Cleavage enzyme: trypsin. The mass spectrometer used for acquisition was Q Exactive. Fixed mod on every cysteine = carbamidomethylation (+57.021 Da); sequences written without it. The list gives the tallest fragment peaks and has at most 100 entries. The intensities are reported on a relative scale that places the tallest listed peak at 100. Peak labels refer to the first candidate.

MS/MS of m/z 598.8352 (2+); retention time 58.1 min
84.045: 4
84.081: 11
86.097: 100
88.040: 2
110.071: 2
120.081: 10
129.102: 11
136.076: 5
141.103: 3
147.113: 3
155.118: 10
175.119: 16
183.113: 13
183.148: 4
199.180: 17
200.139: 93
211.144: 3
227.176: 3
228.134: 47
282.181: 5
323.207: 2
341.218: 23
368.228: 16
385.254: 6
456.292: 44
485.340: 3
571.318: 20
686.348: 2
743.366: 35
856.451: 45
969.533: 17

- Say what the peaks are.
  175.12: y(1), 385.25: y(3), 456.29: y(4), 571.32: y(5), 686.35: y(6), 743.37: y(7), 856.45: y(8), 969.53: y(9), 228.13: b(2), 341.22: b(3), 368.23: y(3)-NH3, 323.21: b(3)-H2O, 200.14: a(2), 183.15: internal PL-CO, 199.18: internal LI-CO, 211.14: internal PL, 227.18: internal LI, 282.18: internal APL, 86.10: Imm-L/I, 88.04: Imm-D

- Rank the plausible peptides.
  NLIIGDDAPLR
Confidence in the match: very strong